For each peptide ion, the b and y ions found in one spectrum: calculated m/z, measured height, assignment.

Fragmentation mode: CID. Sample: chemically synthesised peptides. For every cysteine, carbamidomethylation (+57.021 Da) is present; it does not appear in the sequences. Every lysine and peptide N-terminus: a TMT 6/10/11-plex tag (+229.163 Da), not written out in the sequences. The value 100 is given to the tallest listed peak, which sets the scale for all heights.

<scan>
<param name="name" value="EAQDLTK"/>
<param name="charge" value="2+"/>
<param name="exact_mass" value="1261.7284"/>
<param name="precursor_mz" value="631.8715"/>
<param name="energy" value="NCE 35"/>
<peak_mz>353.221 359.213 376.276 417.250 430.250 477.323 558.308 590.407 673.335 705.434 786.419 833.493 887.467 904.530</peak_mz>
<int>1 33 32 4 15 19 23 100 98 19 16 13 15 61</int>
<assignment>"y4++" "b1" "y1" "y5++" "b2" "y2" "b3" "y3" "b4" "y4" "b5" "y5" "b6" "y6"</assignment>
</scan>

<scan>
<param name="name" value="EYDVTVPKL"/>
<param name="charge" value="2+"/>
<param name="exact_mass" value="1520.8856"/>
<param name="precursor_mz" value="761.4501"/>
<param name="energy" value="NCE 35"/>
<peak_mz>359.213 393.768 489.360 522.276 586.413 637.303 685.481 695.903 736.371 786.529 837.419 885.597 936.488 1000.624 1033.540 1163.687</peak_mz>
<int>13 1 3 7 100 78 13 30 16 16 24 43 32 7 1 8</int>
<assignment>"b1" "y5++" "y2" "b2" "y3" "b3" "y4" "b8++" "b4" "y5" "b5" "y6" "b6" "y7" "b7" "y8"</assignment>
</scan>

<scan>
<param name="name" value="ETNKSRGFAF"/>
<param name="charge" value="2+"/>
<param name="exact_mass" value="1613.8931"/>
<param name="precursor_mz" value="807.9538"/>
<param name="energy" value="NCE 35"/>
<peak_mz>359.213 460.260 509.800 521.306 574.303 578.327 587.851 597.314 616.362 628.851 684.346 689.896 725.414 931.561 1018.593 1041.604 1155.647 1256.695</peak_mz>
<int>26 5 5 4 9 9 27 10 11 66 18 55 100 8 5 9 10 20</int>
<assignment>"b1" "b2" "b5++" "y7++" "b3" "y8++" "b6++" "y5" "b7++" "y9++" "y6" "b8++" "b9++" "b4" "b5" "y7" "y8" "y9"</assignment>
</scan>

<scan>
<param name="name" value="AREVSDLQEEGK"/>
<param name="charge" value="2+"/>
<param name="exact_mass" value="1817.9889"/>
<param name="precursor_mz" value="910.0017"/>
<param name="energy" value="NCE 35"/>
<peak_mz>376.276 433.297 444.243 457.308 562.340 564.814 586.351 629.335 685.419 691.382 693.857 759.902 772.451 819.441 887.478 932.525 1000.562 1047.552 1128.621 1134.584 1233.652 1257.664 1362.695 1386.706 1443.728</peak_mz>
<int>4 23 1 4 15 1 3 1 3 8 2 3 3 4 100 85 4 4 6 6 6 13 4 16 3</int>
<assignment>"y1" "y2" "b6++" "b2" "y3" "b8++" "b3" "b9++" "b4" "y4" "b10++" "y11++" "b5" "y5" "b6" "y6" "b7" "y7" "b8" "y8" "y9" "b9" "y10" "b10" "b11"</assignment>
</scan>

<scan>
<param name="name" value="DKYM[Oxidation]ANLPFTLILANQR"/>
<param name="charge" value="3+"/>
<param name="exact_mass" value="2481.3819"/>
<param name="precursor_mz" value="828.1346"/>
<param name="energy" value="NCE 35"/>
<peak_mz>345.197 417.220 433.263 488.258 506.781 542.299 586.843 599.321 601.342 643.385 655.863 704.389 714.426 777.923 809.443 884.989 928.557 941.531 998.073 1033.592 1069.603 1075.626 1154.642 1172.679 1197.634 1285.763 1310.718 1399.806</peak_mz>
<int>8 5 5 12 5 2 2 35 25 2 90 5 22 12 2 15 18 18 10 5 10 12 8 100 5 5 12 2</int>
<assignment>"b1" "y3" "b3++" "y4" "b4++" "b5++" "y10++" "b6++" "y5" "y11++" "b7++" "b8++" "y6" "b9++" "y14++" "b11++" "y8" "b12++" "b13++" "b14++" "y16++" "y9" "b16++" "y10" "b6" "y11" "b7" "y12"</assignment>
</scan>

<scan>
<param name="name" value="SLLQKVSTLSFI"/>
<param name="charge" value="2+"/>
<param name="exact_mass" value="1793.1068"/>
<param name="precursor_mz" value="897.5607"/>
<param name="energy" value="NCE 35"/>
<peak_mz>317.202 430.286 543.370 562.350 564.381 580.334 607.897 658.421 671.429 682.921 714.963 739.463 758.479 766.435 832.013 1028.687 1123.692 1127.755 1214.787 1251.751 1315.835 1364.835 1428.919 1477.919</peak_mz>
<int>3 6 7 2 26 3 17 48 9 4 72 5 100 13 23 6 6 10 4 5 2 4 1 2</int>
<assignment>"b1" "b2" "b3" "y8++" "b6++" "y5" "b7++" "b8++" "b4" "y10++" "b9++" "y11++" "b10++" "y7" "b11++" "b5" "y8" "b6" "b7" "y9" "b8" "y10" "b9" "y11"</assignment>
</scan>

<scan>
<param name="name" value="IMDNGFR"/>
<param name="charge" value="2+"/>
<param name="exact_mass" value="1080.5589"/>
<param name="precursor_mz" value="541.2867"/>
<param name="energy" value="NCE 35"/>
<peak_mz>175.119 343.254 379.209 474.295 493.252 589.322 608.279 703.365 739.319 760.386 907.455</peak_mz>
<int>5 9 2 7 98 100 3 4 11 13 11</int>
<assignment>"y1" "b1" "y3" "b2" "y4" "b3" "y5" "b4" "y6" "b5" "b6"</assignment>
</scan>

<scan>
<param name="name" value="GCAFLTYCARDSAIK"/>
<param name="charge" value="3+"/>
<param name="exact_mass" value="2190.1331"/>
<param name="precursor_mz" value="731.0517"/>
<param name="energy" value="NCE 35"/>
<peak_mz>287.192 376.276 447.222 459.782 489.360 495.301 518.259 560.397 575.316 647.429 656.848 665.328 707.372 715.350 762.456 763.914 772.863 778.412 816.379 837.448 851.898 872.966 879.460 908.440 918.557 952.982 989.594 1042.523 1202.554 1273.591</peak_mz>
<int>7 59 19 4 33 11 19 22 7 78 11 48 37 44 33 22 100 33 7 30 30 22 30 48 15 11 4 11 7 4</int>
<assignment>"b1" "y1" "b2" "y6++" "y2" "y7++" "b3" "y3" "y8++" "y4" "y9++" "b4" "y10++" "b10++" "y5" "y11++" "b11++" "b5" "b12++" "y12++" "b13++" "y13++" "b6" "b14++" "y6" "y14++" "y7" "b7" "b8" "b9"</assignment>
</scan>

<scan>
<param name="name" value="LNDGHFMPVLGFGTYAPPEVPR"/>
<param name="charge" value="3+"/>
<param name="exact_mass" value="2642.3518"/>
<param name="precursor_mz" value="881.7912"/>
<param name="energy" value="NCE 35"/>
<peak_mz>272.172 371.240 383.706 457.297 522.760 571.287 572.324 597.336 620.821 629.346 677.363 694.388 705.874 765.425 766.405 779.408 800.430 807.919 858.443 865.950 913.473 928.489 939.974 975.493 1024.019 1029.536 1036.525 1044.513 1086.558 1137.067 1186.601 1233.626 1235.127 1240.635 1290.648 1353.719 1403.732 1599.853</peak_mz>
<int>1 3 6 12 18 6 8 4 14 4 22 73 24 33 15 18 10 12 13 1 6 14 18 100 2 7 3 25 19 4 8 6 3 3 14 2 3 4</int>
<assignment>"y2" "y3" "b5++" "b2" "b7++" "b8++" "b3" "y5" "b9++" "b4" "b10++" "y6" "b11++" "y7" "b5" "b12++" "y15++" "b13++" "b14++" "y16++" "b6" "y8" "b15++" "b16++" "b17++" "y9" "y19++" "b7" "y10" "b19++" "b20++" "y11" "b21++" "b9" "y12" "b10" "y13" "y15"</assignment>
</scan>

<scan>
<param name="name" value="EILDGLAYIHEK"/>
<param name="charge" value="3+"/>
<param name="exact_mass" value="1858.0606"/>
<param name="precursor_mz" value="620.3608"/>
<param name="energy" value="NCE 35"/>
<peak_mz>321.692 359.213 376.276 378.234 459.766 472.297 495.285 505.318 551.827 580.337 585.381 637.851 642.377 677.882 694.393 700.408 742.403 750.935 755.461 757.429 870.513 918.525 941.551 989.562 1104.614 1217.698</peak_mz>
<int>49 4 46 13 10 7 5 89 1 32 6 1 100 26 2 27 26 2 22 30 16 9 55 3 28 19</int>
<assignment>"y3++" "b1" "y1" "y4++" "y5++" "b2" "y6++" "y2" "y7++" "y8++" "b3" "y9++" "y3" "b10++" "y10++" "b4" "b11++" "y11++" "y4" "b5" "b6" "y5" "b7" "y6" "b8" "b9"</assignment>
</scan>

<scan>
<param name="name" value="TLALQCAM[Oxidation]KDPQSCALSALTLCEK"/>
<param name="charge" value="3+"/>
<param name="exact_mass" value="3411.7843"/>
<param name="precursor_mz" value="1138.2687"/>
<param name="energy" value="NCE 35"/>
<peak_mz>376.276 444.302 505.318 515.339 628.423 665.349 746.425 756.482 778.433 803.938 852.465 879.481 916.512 960.010 987.549 992.565 1040.026 1063.602 1075.544 1150.634 1175.602 1213.628 1263.718 1267.663 1329.162 1334.755 1374.729 1393.192 1449.734 1485.252 1494.786 1606.870 1806.929</peak_mz>
<int>12 8 4 12 8 21 12 12 17 100 4 25 12 4 4 21 8 17 17 17 12 4 12 25 4 4 4 4 8 8 8 8 25</int>
<assignment>"y1" "b2" "y2" "b3" "b4" "y3" "b9++" "b5" "y4" "b10++" "b11++" "y5" "b6" "b13++" "b7" "y6" "b14++" "y7" "b15++" "y8" "b17++" "y17++" "y9" "b19++" "y19++" "y10" "b21++" "y20++" "y21++" "y22++" "y11" "b10" "y14"</assignment>
</scan>

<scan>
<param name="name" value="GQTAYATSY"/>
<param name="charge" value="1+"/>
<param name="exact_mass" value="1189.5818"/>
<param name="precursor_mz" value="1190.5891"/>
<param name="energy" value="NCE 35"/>
<peak_mz>415.250 516.298 587.335 750.398 821.435 904.405 922.483 1009.515</peak_mz>
<int>13 26 64 100 99 14 76 45</int>
<assignment>"b2" "b3" "b4" "b5" "b6" "y8" "b7" "b8"</assignment>
</scan>

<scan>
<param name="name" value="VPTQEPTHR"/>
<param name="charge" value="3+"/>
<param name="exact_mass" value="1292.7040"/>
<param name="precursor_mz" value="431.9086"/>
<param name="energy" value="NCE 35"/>
<peak_mz>156.593 175.119 255.643 312.178 320.164 329.239 384.193 413.226 483.244 510.278 527.339 560.303 639.321 655.398 767.379 784.440</peak_mz>
<int>1 4 44 6 4 17 8 9 4 100 21 3 22 20 3 16</int>
<assignment>"y2++" "y1" "y4++" "y2" "y5++" "b1" "y6++" "y3" "y8++" "y4" "b3" "b8++" "y5" "b4" "y6" "b5"</assignment>
</scan>

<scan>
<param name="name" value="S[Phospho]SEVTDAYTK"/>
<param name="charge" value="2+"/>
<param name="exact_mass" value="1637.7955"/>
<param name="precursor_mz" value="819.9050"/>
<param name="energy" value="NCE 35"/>
<peak_mz>376.276 397.169 477.323 613.243 640.387 711.424 712.312 826.451 927.498 928.386 999.423 1026.567 1155.609 1162.487 1242.641</peak_mz>
<int>13 10 17 11 16 100 44 9 37 59 7 23 7 7 23</int>
<assignment>"y1" "b1" "y2" "b3" "y3" "y4" "b4" "y5" "y6" "b6" "b7" "y7" "y8" "b8" "y9"</assignment>
</scan>